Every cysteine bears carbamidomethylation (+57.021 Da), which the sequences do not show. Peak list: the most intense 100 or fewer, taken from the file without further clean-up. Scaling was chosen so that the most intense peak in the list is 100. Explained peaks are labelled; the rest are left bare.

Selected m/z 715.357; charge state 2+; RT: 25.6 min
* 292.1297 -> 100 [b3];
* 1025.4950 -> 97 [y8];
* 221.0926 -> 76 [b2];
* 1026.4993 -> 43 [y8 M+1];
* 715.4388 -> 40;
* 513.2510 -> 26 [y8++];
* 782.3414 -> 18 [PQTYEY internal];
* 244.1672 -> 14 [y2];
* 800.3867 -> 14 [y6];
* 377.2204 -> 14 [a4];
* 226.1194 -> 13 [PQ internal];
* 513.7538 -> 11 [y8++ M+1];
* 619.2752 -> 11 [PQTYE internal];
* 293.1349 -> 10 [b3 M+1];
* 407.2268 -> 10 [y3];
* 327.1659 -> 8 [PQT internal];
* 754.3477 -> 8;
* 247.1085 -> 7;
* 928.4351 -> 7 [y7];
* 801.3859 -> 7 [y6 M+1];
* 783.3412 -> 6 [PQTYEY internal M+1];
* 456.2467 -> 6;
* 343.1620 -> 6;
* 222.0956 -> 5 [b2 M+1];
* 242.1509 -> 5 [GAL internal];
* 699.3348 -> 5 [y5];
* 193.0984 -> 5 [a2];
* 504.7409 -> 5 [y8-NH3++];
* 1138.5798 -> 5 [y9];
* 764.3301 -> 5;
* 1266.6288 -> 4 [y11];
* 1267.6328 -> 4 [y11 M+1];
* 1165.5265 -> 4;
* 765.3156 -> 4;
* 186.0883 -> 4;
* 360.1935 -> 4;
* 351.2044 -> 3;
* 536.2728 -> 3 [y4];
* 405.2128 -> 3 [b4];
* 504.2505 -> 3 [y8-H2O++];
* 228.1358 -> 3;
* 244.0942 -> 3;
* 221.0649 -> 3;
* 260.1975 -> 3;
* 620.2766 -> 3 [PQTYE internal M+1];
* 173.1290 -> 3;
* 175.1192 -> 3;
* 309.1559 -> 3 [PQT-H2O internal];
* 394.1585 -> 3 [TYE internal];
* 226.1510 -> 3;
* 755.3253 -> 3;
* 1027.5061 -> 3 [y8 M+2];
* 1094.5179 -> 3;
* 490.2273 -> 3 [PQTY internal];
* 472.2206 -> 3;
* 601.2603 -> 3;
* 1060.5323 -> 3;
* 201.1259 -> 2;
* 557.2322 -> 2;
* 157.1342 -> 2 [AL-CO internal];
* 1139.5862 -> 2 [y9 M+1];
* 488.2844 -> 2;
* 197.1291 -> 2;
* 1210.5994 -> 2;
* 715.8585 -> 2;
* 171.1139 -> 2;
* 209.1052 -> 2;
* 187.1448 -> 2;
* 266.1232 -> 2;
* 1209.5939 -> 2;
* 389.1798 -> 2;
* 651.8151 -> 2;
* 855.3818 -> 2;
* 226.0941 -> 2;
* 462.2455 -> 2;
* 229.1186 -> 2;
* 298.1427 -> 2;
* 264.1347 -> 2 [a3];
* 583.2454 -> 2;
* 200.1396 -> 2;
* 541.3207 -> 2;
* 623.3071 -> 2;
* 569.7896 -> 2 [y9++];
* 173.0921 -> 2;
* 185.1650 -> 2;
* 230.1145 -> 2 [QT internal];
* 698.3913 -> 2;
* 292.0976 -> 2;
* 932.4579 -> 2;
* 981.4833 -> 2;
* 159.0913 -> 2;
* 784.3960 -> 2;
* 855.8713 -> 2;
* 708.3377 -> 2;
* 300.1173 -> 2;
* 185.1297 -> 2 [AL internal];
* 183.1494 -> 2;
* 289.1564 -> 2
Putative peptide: YGALPQTYEYPK
Assignment confidence: 99%
Share of listed intensity explained: 74%
Bonds covered: 10 of 11
Measured neutral mass: 1428.699 Da

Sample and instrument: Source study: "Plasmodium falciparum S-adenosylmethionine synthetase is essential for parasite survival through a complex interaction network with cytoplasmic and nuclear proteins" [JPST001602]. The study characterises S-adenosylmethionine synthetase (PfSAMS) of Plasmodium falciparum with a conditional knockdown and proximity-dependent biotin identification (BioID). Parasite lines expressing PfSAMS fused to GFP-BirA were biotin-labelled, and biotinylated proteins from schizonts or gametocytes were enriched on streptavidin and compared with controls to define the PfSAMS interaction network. Experimental condition: organism: Plasmodium falciparum; strain: NF54; extract: streptavidin pull-down of biotinylated proteins; method: nanoLC-MS/MS Orbitrap Exploris 480 DDA positive mode. Proteins were subjected to digestion with trypsin. Fragmentation was done with HCD.